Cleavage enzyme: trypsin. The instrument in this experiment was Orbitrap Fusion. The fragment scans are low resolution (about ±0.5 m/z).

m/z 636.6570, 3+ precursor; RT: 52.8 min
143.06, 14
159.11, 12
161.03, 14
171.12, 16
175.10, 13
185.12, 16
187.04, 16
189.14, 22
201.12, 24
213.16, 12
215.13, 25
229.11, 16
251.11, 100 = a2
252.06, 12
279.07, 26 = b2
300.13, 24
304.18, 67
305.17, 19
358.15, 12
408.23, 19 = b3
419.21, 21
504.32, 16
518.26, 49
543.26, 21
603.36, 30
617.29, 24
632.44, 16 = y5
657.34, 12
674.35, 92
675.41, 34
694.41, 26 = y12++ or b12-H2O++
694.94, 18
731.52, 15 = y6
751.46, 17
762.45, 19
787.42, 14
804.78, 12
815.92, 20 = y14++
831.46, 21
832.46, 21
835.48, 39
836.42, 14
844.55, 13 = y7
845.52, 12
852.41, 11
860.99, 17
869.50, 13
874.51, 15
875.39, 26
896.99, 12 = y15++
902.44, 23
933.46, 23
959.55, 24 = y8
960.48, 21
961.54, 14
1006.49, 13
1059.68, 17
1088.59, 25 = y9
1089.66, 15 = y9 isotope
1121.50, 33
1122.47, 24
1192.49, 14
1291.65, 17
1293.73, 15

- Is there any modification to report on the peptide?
  No modification to report.

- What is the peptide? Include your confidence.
  1. DYEIGEIEDLVEDLKK [fairly high]

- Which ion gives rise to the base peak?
  The peak at m/z 251.11 is assigned to a2, which represents the first 2 residues (DY), charge 1+, minus CO.

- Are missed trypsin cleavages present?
  The number of missed sites is 1: after K15.

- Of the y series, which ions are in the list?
  y5, y6, y7, y8, y9, y14 and y15.

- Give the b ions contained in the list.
  b2 and b3.